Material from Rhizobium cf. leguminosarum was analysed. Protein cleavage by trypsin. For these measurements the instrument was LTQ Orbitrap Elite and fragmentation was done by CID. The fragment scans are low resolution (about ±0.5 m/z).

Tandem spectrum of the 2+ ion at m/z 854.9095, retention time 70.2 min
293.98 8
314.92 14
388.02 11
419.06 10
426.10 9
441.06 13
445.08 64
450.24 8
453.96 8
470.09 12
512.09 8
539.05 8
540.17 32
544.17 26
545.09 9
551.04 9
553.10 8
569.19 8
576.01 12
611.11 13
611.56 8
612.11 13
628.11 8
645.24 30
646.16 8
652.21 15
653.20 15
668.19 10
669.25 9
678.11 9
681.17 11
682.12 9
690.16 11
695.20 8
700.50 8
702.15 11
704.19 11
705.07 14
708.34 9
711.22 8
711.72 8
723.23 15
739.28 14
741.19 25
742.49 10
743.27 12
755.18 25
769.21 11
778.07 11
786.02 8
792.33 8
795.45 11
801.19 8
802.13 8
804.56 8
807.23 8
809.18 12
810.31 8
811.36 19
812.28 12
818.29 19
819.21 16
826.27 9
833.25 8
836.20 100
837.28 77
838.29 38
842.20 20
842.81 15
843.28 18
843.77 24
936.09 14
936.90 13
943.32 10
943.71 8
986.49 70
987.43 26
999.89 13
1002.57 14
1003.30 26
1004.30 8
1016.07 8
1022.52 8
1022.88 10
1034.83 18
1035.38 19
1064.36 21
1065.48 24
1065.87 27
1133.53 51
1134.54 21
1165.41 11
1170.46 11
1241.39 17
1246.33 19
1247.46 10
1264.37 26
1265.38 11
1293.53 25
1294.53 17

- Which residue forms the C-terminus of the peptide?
  That is arginine (R).

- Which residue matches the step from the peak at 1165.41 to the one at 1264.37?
  The separation is 98.96, consistent with valine (V) at residue mass 99.07.

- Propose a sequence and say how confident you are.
  TADQC(+57.02)FMPLTVGGGVR (99%)

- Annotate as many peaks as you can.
  388.02: y_4 or a_4 | 445.08: y_5 | 544.17: y_6 | 545.09: y_6 isotope | 576.01: b_5 | 645.24: y_7 | 646.16: y_7 isotope | 695.20: a_6 | 705.07: b_6-H2O | 711.22: y_13²⁺ | 723.23: b_6 | 804.56: y_15²⁺ | 836.20: b_7-H2O | 986.49: y_10 | 987.43: y_10 isotope | 1064.36: b_9 | 1133.53: y_11 | 1134.54: y_11 isotope | 1165.41: b_10 | 1264.37: b_11 | 1265.38: b_11 isotope | 1293.53: y_12 | 1294.53: y_12 isotope

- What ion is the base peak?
  Assignment for m/z 836.20: b_7-H2O, i.e. the first 7 residues (TADQCFM), charge 1+ after loss of water.

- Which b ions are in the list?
  b5, b6, b9, b10 and b11.

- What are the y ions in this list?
  y5, y6, y7, y10, y11, y12, y13 and y15.

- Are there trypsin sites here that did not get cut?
  Zero.